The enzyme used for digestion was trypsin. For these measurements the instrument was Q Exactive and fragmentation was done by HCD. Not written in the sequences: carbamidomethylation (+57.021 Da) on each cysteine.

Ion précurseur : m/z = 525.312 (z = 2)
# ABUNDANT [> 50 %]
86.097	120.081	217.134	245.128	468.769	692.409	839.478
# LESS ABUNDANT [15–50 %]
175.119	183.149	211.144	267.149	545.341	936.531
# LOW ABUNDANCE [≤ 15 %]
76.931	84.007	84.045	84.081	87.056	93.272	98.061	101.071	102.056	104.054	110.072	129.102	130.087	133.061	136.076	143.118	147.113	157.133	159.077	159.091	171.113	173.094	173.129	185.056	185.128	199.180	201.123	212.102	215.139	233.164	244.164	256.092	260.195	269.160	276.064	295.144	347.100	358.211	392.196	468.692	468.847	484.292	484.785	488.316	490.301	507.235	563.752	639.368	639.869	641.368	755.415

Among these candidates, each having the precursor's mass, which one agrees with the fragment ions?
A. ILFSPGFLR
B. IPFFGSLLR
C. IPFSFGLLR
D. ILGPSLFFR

Chosen: B (IPFFGSLLR). b and y ions matched: 3 for A, 9 for B, 7 for C and 3 for D.

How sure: confident, 99%
Marked peaks: 86.097 = imm L/I, 120.081 = imm F, 173.129 = internal-SL-CO, 175.119 = y1, 183.149 = a2, 201.123 = internal-SL, 211.144 = b2, 217.134 = internal-PF-CO, 245.128 = internal-PF, 267.149 = internal-FF-CO, 295.144 = internal-FF, 358.211 = b3, 392.196 = internal-PFF, 468.769 = y8^2, 488.316 = y4, 545.341 = y5, 692.409 = y6, 839.478 = y7, 936.531 = y8